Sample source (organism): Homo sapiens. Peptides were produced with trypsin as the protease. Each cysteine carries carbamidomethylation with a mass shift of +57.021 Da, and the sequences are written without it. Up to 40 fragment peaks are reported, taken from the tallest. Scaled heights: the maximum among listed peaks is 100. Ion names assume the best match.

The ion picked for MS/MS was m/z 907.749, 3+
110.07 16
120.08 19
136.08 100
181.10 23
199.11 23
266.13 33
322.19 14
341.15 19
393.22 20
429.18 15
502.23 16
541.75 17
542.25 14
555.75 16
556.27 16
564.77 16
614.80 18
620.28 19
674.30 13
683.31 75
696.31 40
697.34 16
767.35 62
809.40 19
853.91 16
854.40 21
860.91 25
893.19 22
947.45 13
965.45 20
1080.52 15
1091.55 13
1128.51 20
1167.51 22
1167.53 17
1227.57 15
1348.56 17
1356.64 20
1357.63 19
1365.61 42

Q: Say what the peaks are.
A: 322.19 = y2+; 393.22 = y3+; 696.31 = y5+; 809.40 = y6+; 1167.51 = y9+; 1365.61 = y11+; 683.31 = y11++; 266.13 = b2+; 620.28 = b5+; 767.35 = b6+; 965.45 = b8+; 1128.51 = b9+; 564.77 = b9++; 1227.57 = b10+; 1356.64 = b11+; 674.30 = y11-H2O++; 947.45 = b8-H2O+; 555.75 = b9-H2O++; 181.10 = int(PT-H2O); 199.11 = int(PT); 502.23 = int(PQEF); 110.07 = imm(H); 120.08 = imm(F); 136.08 = imm(Y)

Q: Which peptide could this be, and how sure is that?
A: {"HQPQEFPTYVEPTNDEICE(+14.02)AFR": "high, 90%"}

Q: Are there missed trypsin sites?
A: None were missed.

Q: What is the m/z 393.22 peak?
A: The signal at m/z 393.22 corresponds to y3+, namely the last 3 residues (AFR), charge 1+.